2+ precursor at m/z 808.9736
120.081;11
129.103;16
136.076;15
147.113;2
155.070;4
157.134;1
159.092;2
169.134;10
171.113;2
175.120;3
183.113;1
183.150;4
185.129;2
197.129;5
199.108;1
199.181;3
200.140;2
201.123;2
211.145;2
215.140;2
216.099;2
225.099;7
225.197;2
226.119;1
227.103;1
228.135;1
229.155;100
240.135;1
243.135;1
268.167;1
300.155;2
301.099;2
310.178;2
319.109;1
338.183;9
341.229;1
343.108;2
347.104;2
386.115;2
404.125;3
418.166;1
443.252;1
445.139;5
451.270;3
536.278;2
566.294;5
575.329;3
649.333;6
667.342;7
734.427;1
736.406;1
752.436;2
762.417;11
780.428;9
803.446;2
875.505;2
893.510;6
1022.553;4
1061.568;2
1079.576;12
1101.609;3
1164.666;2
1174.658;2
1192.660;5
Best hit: SHLLDTILEGLPVPL
Probability correct: 0.99
Formula: C75H125N17O22
Matched intensity: 66%
Cleavages seen: 11 of 14
Observed mass: 1615.933 Da
Specificity: one end was not made by the enzyme
Order not shown by the fragments: S1-H2, P12-V13, P14-L15
Marked peaks:
internal-PV-CO	169.13
internal-GL	171.11
internal-PV	197.13
y2-H2O	211.15
internal-TI	215.14
b2	225.10
y2	229.16
internal-LE	243.14
internal-GLP	268.17
internal-LEG	300.16
b3	338.18
internal-LLDT	443.25
b4	451.27
b5	566.29
b6-H2O	649.33
b6	667.34
a7	752.44
b7-H2O	762.42
b7	780.43
b8-H2O	875.51
b8	893.51
b9	1022.55
b10-H2O	1061.57
b10	1079.58
a11	1164.67
b11-H2O	1174.66
b11	1192.66

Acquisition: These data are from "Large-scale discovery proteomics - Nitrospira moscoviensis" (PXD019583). Source organism: Nitrospira moscoviensis. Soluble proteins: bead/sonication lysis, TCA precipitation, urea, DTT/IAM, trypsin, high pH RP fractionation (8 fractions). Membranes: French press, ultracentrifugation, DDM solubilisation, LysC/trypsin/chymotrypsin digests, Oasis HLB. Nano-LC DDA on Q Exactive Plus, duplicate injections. Experimental condition: strain: M-1; genome: NZ_CP011801.1; material: cells; medium: NOB mineral salts medium with nitrite; setting: membrane bioreactor, steady state; extract: membrane protein fraction (DDM solubilised). Digestion enzyme: trypsin.